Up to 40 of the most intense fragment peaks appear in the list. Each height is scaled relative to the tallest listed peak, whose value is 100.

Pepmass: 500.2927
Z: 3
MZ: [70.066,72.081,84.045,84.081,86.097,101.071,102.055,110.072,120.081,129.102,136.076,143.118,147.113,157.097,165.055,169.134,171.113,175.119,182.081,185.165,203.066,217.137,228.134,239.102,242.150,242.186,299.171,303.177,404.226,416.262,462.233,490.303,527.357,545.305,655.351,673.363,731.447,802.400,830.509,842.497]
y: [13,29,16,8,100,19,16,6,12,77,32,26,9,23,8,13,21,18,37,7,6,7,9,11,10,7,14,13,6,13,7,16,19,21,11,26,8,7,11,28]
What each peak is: 84.045 (Imm-E-H2O); 84.081 (Imm-K-NH3); 86.097 (Imm-L/I); 101.071 (Imm-Q); 102.055 (Imm-E); 169.134 (b3-H2O^2); 175.119 (y1); 242.186 (b2); 303.177 (y2); 416.262 (y3); 545.305 (y4); 655.351 (y5-H2O); 673.363 (y5); 802.400 (y6)
Shortlist: {"LKLTQLEQELQR": "favoured, 70%", "IKLTQLEQEIQR": "outside chance, 30%"}
The sequence fits with Ile and with Leu.

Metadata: The sample material stems from Arabidopsis thaliana. Roots labeled with 150 µM biotin for 1 h; streptavidin bead enrichment of biotinylated proteins, SDS-PAGE in-gel trypsin digest, C18 StageTip cleanup; nanoLC-MS/MS on Q Exactive HF, DDA top10 HCD. Sample details: strain: Col-0; material: root; treatment: biotin 150 µM, 1 h; extract: streptavidin pull-down of biotinylated proteins. The proteins had been digested by trypsin. Source instrument: Q Exactive HF. Fragments with a clear isotope pattern were recalculated as singly charged ions.